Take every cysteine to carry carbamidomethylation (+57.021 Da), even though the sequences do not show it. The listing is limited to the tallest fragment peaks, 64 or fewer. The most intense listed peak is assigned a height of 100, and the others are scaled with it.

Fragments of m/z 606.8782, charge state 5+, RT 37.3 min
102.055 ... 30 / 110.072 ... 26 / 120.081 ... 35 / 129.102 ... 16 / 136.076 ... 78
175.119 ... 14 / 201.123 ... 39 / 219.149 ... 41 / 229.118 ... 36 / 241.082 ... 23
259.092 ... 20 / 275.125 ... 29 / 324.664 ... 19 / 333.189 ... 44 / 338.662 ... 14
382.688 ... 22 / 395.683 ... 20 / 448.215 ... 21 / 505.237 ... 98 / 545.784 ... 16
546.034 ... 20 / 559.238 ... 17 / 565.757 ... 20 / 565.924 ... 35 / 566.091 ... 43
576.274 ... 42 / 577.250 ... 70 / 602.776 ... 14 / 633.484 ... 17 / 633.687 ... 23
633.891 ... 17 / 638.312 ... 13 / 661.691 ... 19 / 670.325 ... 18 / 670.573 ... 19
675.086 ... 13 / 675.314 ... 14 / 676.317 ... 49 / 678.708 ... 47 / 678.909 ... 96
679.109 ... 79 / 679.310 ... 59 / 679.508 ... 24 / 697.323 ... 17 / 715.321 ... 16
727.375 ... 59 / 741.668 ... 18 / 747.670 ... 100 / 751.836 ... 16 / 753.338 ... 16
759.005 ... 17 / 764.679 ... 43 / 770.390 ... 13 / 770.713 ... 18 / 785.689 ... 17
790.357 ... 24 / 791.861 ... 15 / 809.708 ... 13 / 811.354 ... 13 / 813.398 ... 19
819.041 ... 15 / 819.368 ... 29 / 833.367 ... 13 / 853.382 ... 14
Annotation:
505.237 → y5
136.076 → imm. Y
577.250 → b6
676.317 → b7
333.189 → y3
576.274 → y6
275.125 → b2
110.072 → imm. H
790.357 → b8
448.215 → y4
395.683 → b8++
697.323 → b14-NH3++
559.238 → b6-H2O
753.338 → y15++
338.662 → b7++
175.119 → y1
853.382 → y9
Potential peptides:
* HHGSTGVNPGIDTHNQQHGTTGGYAGDTGR picked at isotope +1, moderate
* HHGSTGVNPGIDTHN(+0.98)QQHGTTGGYAGDTGR, very weak
Deamidation and a 13C precursor both add about 1 Da.

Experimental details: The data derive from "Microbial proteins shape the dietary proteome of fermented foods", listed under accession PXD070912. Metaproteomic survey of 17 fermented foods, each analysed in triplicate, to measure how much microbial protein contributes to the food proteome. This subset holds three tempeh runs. Sample conditions: material: tempeh; extract: SDS lysate, S-Trap tryptic peptides. The proteins underwent trypsin digestion. Which instrument and fragmentation? Orbitrap Exploris 480 and HCD.